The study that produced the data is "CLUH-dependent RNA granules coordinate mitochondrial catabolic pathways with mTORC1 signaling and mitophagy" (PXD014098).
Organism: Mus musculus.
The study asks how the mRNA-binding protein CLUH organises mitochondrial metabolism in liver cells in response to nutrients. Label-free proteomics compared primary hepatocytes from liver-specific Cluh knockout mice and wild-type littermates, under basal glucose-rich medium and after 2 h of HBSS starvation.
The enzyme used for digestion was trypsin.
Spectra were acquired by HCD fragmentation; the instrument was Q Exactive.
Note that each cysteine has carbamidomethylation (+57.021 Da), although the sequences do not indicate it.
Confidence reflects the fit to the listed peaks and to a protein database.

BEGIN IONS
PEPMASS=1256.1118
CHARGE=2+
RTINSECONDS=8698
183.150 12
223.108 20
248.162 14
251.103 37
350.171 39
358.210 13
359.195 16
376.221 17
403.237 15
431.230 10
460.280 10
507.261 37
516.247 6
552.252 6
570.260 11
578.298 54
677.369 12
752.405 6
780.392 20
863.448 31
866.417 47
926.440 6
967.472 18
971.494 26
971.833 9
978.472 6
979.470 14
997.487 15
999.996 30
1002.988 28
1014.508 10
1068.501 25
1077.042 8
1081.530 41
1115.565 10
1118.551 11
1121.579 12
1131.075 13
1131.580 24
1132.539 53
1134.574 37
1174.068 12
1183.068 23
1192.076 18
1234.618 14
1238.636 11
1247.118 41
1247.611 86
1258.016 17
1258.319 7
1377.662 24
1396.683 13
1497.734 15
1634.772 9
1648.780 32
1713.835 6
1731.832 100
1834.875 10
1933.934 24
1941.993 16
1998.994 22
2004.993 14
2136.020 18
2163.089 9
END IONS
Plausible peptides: {"SYVYGPIPHTFDRDWVAMQTK": "almost certain, 99%"}
Molecular formula: C116H167N29O32S
Bonds covered: 17 of 20
Order not fixed by the main ion series: S1-Y2, P6-I7, F11-D12
Fragment annotation:
  223.11 a2
  248.16 y2
  251.10 b2
  350.17 b3
  358.21 y3-H2O
  359.20 y3-NH3
  376.22 y3
  431.23 int(YGPI)
  507.26 y4
  552.25 b5-H2O
  570.26 b5
  578.30 y5
  677.37 y6
  752.41 a7
  780.39 b7
  863.45 y7
  866.42 y14^2
  967.47 b16^2
  971.49 y16^2
  978.47 y8
  1000.00 y17^2
  1002.99 b17^2
  1014.51 b9
  1068.50 b18^2
  1081.53 y18^2
  1115.57 b10
  1131.08 y19^2
  1131.58 y19^2 iso1
  1132.54 b19^2
  1134.57 y9
  1174.07 b20-H2O^2
  1183.07 b20^2
  1247.12 prec-H2O^2
  1247.61 prec-NH3^2
  1377.66 b12
  1396.68 y11
  1497.73 y12
  1634.77 y13
  1648.78 b14
  1713.84 y14-H2O
  1731.83 y14
  1834.88 b15
  1933.93 b16
  1941.99 y16
  1998.99 y17
  2004.99 b17
  2136.02 b18